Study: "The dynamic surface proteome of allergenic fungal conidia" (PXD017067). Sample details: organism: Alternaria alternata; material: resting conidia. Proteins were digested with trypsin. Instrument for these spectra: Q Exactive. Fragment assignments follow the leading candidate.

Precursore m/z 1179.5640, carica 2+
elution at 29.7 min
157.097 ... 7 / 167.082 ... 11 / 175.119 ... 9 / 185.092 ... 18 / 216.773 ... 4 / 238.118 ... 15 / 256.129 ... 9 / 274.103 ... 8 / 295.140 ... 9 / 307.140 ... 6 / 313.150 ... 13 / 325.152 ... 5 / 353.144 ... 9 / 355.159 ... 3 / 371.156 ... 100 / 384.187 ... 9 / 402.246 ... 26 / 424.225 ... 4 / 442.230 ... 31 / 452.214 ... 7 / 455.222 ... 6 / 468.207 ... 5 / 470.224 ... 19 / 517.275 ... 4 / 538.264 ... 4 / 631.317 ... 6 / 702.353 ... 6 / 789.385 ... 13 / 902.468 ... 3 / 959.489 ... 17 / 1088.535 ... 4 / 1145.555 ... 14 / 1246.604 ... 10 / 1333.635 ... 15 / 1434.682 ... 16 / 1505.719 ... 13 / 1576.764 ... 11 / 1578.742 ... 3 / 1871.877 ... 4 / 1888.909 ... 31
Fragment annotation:
175.12 y1 +R
402.25 y3 +NI
517.28 y4 +D
631.32 y5 +N
702.35 y6 +A
789.39 y7 +S
902.47 y8 +L
959.49 y9 +G
1088.54 y10 +E
1145.56 y11 +G
1246.60 y12 +T
1333.64 y13 +S
1434.68 y14 +T
1505.72 y15 +A
1576.76 y16 +A
1888.91 y19 +PSQ
185.09 b2 +PS
256.13 b3 +A
371.16 b4 +D
470.22 b5 +V
1871.88 y19-NH3
167.08 b2-H2O
238.12 b3-H2O
353.14 b4-H2O
452.21 b5-H2O
157.10 a2
442.23 a5
274.10 SAD internal
295.14 PSQ-H2O internal
313.15 PSQ internal
384.19 PSQA internal
455.22 PSQAA internal
Peptide call: PSADVPSQAATSTGEGLSANDNIR 98%
Theoretical neutral mass: 2357.1095 Da; Matched intensity: 93%; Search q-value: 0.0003; From protein: ATP citrate synthase (AA0117_g248, A0A177DSC4); Location: 2-25; Observed mass: 2357.113 Da; Residues whose order the peaks leave open: P1-S2, P6-Q8, N22-I23